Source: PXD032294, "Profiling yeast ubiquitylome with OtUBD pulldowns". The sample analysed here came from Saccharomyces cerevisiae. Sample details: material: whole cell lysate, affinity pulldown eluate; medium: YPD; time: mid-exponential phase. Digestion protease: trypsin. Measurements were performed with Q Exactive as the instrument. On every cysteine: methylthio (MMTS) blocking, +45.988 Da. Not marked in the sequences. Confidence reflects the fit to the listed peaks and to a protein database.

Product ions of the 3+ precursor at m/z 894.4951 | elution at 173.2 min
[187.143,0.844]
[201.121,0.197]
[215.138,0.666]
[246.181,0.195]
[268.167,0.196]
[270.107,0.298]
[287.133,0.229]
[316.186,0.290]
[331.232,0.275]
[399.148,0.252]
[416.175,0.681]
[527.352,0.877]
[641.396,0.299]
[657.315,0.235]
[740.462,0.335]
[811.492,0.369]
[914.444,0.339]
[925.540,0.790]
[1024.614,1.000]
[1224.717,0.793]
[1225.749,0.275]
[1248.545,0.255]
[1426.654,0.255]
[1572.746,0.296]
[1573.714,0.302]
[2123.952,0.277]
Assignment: [+43.0058]-DKEIQSVASETLISIVNAVNPVAIK
Confidence: 0.50
Close rivals: DK[+43.0058]EIQSVASETLISIVNAVNPVAIK [0.40]
From protein: Elongation factor 3A (YEF3, P16521); Position in protein: 103-127; Taxon: Saccharomyces cerevisiae
Annotation (best match): 331.232 (y3+ +AIK); 527.352 (y5+ +PV); 641.396 (y6+ +N); 740.462 (y7+ +V); 811.492 (y8+ +A); 925.540 (y9+ +N); 1024.614 (y10+ +V); 1224.717 (y12+ +SI); 287.133 (b2+ +[+43.0058]-DK); 416.175 (b3+ +E); 657.315 (b5+ +IQ); 914.444 (b8+ +SVA); 270.107 (b2-NH3+); 399.148 (b3-NH3+); 187.143 (int. TL-CO); 201.121 (int. IS); 215.138 (int. TL)